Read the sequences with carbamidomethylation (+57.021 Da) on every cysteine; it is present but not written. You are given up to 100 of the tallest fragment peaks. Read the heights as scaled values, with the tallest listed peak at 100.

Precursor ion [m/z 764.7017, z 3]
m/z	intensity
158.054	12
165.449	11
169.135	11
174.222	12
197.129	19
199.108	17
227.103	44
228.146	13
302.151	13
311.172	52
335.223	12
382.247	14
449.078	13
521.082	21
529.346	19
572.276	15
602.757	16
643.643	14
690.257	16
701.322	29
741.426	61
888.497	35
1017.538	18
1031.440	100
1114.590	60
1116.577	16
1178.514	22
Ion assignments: int(PE-CO) = 199.108 | int(PE) = 227.103 | b(2) = 228.146 | y(4) = 529.346 | b(5) = 572.276 | b(6) = 701.322 | y(6) = 741.426 | y(7) = 888.497 | y(8) = 1017.538 | b(9) = 1031.440 | y(9) = 1114.590 | b(10) = 1178.514
Peptide: ARESQETNDFPEFPDQIRL
Confidence: confident
Modified residues: none
Chemical formula: C99H150N28O35
Intensity explained: 63%
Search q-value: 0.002
Taxon: Caenorhabditis elegans
Observed mass: 2291.083 Da
Order taken from the database: A1-R2, E3-Q5, T7-D9, P14-D15, Q16-L19

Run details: The sample material stems from Caenorhabditis elegans. Conditions of this sample: strain: syp-4::ha(ie29); gfp::cosa-1(meIs8); genotype: HA-tagged SYP-4, GFP-tagged COSA-1; material: meiotic nuclei from germline; time: young adult (48 hours after L1); medium: peptone-enriched nematode growth medium with E. coli OP50; treatment: bait: anti-HA antibody (SYP-4::HA); extract: anti-HA immunoprecipitation, in-gel digestion. Proteins were subjected to digestion with chymotrypsin.